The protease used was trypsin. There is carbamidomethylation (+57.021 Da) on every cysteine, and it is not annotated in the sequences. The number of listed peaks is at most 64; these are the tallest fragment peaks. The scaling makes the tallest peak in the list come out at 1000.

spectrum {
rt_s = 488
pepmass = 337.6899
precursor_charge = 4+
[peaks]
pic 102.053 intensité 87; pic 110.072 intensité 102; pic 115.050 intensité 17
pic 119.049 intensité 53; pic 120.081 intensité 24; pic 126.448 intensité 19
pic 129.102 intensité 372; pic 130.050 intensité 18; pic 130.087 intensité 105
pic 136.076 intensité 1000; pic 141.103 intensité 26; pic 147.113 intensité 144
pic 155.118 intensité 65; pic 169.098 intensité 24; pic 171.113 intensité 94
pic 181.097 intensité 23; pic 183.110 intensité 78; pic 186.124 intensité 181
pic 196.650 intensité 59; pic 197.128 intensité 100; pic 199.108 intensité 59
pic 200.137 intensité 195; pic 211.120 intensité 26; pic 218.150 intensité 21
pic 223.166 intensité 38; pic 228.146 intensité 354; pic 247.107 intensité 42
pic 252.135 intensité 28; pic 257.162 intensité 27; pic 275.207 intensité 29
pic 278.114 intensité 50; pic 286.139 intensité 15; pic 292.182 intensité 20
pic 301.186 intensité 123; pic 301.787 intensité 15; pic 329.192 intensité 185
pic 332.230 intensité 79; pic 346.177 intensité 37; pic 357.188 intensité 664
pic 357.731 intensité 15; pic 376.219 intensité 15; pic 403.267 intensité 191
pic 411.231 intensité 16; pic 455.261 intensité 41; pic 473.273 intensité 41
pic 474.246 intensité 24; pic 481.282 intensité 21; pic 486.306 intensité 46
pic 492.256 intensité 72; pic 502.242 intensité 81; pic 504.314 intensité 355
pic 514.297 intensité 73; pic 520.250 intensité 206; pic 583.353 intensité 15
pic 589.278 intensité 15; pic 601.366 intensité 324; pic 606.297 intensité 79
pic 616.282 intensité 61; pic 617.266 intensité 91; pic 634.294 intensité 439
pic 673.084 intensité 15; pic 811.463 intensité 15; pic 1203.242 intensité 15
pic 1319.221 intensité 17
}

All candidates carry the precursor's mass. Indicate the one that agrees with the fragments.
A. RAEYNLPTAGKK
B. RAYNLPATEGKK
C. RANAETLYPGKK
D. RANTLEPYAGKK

The answer is A, RAEYNLPTAGKK.

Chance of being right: 0.99
What each peak is: 136.08 Y immonium | 357.19 b3 | 634.29 b5 | 129.10 y1-H2O | 504.31 y5 | 228.15 b2 | 601.37 y6 | 520.25 b4 | 403.27 y4 | 329.19 a3 | 186.12 internal GK | 147.11 y1 | 301.19 y6++ | 130.09 y1-NH3 | 171.11 internal PT-CO | 617.27 b5-NH3 | 502.24 b4-H2O | 606.30 a5 | 332.23 y3 | 492.26 a4 | 616.28 b5-H2O | 199.11 internal PT | 278.11 internal YN | 486.31 y5-H2O | 455.26 internal PTAGK | 275.21 y2 | 257.16 internal AGK | 211.12 b2-NH3 | 181.10 internal PT-H2O | 292.18 y6-H2O++ | 357.73 y7++ | 811.46 y8-NH3 | 583.35 y6-H2O